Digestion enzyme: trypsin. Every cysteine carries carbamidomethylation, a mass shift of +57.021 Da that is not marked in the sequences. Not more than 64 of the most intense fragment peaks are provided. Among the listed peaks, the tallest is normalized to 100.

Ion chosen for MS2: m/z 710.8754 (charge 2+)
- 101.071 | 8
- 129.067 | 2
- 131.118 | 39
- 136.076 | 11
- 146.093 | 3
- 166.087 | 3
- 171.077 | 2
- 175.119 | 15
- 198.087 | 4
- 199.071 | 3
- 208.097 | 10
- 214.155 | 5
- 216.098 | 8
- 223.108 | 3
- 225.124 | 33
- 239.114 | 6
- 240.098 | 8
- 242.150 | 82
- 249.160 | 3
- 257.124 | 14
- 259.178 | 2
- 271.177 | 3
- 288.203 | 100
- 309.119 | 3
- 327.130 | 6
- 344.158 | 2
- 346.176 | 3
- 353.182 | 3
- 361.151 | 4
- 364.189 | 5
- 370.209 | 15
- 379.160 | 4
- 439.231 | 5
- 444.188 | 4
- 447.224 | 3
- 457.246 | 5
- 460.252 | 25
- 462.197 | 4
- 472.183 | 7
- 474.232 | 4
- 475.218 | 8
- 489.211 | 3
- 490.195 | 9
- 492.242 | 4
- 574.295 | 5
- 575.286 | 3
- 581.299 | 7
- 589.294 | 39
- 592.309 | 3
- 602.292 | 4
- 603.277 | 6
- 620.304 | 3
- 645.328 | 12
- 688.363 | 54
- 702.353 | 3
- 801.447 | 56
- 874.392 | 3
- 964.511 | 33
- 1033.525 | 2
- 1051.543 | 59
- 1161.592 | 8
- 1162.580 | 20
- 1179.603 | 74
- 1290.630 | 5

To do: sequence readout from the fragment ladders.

Taking the precursor at m/z 710.8754 with its charge of 2+, we get a neutral mass of 1419.736 Da.

y ions: C-terminus first, starting mass water plus a proton (19.018):
y1 175.119: +156.101 = R
y2 288.203: +113.084 = L/I
y4 460.252: +172.049 = maybe D + G; order not shown
y5 589.294: +129.042 = E
y6 688.363: +99.069 = V
y7 801.447: +113.084 = L/I
y8 964.511: +163.064 = Y
y9 1051.543: +87.032 = S
y10 1179.603: +128.060 = Q
From the final y ion to the full peptide (MH+): 241.14 = maybe L/I + Q; order not shown

b ions, from the N-terminus, starting at a proton (1.007):
b2 242.150: +241.143 = maybe L/I + Q; order not shown
b3 370.209: +128.059 = Q
b4 457.246: +87.037 = S
b5 620.304: +163.058 = Y

These steps get as far as [241.143 Da]QSYLVE[172.049 Da]LR, leaving the gaps open. L stands for leucine or isoleucine, which have the same mass.

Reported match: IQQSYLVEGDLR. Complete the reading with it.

Gap 241.143 -> IQ (241.143)
Gap 172.049 -> GD (172.048)
The whole peptide comes to 1419.736 Da, against 1419.736 measured.

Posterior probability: 99%
Peaks accounted for:
m/z 101.071: immonium Q
m/z 136.076: immonium Y
m/z 175.119: y1
m/z 198.087: internal QS-18
m/z 214.155: a2
m/z 216.098: internal QS
m/z 225.124: b2-17
m/z 242.150: b2
m/z 257.124: internal QQ
m/z 271.177: y2-17
m/z 288.203: y2
m/z 344.158: internal QQS
m/z 346.176: internal SYL-18
m/z 353.182: b3-17
m/z 361.151: internal QSY-18
m/z 364.189: internal SYL
m/z 370.209: b3
m/z 379.160: internal QSY
m/z 439.231: b4-18
m/z 457.246: b4
m/z 460.252: y4
m/z 581.299: y10-18(2+)
m/z 589.294: y5
m/z 592.309: a5
m/z 602.292: b5-18
m/z 603.277: b5-17
m/z 620.304: b5
m/z 645.328: y11-18(2+)
m/z 688.363: y6
m/z 801.447: y7
m/z 964.511: y8
m/z 1033.525: y9-18
m/z 1051.543: y9
m/z 1161.592: y10-18
m/z 1162.580: y10-17
m/z 1179.603: y10
m/z 1290.630: y11-17